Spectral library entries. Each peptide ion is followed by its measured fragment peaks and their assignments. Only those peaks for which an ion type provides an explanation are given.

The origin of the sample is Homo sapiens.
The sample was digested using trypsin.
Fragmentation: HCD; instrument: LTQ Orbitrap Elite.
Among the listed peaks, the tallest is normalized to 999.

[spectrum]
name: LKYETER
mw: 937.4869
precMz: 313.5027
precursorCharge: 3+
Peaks
102.056:120 (Imm-E)
112.087:132 (Imm-R-NH3)
136.076:999 (Imm-Y)
158.093:82 (y1-NH3)
175.119:728 (y1)
265.117:144 (internal YE-CO)
286.151:207 (y2-H2O)
292.165:99 (internal KY)
293.115:95 (internal YE)
304.161:588 (y2)
404.201:346 (y6-H2O^2)
404.696:386 (y6-NH3^2)
405.206:867 (y3)
413.209:410 (y6^2)
516.242:328 (y4-H2O)
534.252:538 (y4)
679.302:166 (y5-H2O)
697.315:934 (y5)
Confidence in the match: very strong, 99%

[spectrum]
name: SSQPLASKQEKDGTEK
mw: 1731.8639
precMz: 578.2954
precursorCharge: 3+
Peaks
101.071:599 (Imm-Q)
129.103:223 (y1-H2O)
147.077:109 (a2)
147.113:73 (y1)
157.061:91 (b2-H2O)
175.072:96 (b2)
183.150:135 (internal PL-CO)
211.145:106 (internal PL)
282.181:71 (internal PLA)
285.119:83 (b3-H2O)
434.225:122 (y4)
477.589:117 (y13^3)
549.257:59 (y5)
566.296:71 (b6-H2O)
575.292:69 (y10^2)
610.812:182 (y11^2)
667.354:132 (y12^2)
677.345:51 (y6)
706.870:122 (y13-H2O^2)
715.878:999 (y13^2)
770.903:53 (y14-H2O^2)
771.398:125 (y14-NH3^2)
1149.581:64 (y10)
Confidence in the match: very strong, 99%